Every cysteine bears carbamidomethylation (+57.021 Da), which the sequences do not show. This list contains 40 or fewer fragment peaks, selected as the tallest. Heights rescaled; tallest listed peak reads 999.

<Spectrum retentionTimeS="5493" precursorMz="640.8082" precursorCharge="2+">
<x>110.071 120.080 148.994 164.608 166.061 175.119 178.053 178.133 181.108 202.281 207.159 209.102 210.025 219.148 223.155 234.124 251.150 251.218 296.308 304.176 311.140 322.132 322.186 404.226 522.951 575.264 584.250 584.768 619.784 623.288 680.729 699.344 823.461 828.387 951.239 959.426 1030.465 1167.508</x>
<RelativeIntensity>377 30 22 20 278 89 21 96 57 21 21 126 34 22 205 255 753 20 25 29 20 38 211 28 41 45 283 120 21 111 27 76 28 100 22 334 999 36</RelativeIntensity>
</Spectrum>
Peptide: LHAMEDYFVR (99%)
Error: -0.1 ppm | Explained intensity: 69%
Fragment ions:
ion	m/z
y8	1030.465
b2	251.150
imm H	110.071
y7	959.426
b3	322.186
a2	223.155
int. HA	209.102
y6	828.387
y1	175.119
y5	699.344
int. HA-CO	181.108
y9-H2O 2+	575.264
imm F	120.080
b3-H2O	304.176
y3-NH3	404.226
int. YF	311.140

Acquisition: The study's record names Leishmania tarentolae and Trypanosoma cruzi cruzi. Peptides were produced with trypsin as the protease. The instrument used was Q Exactive.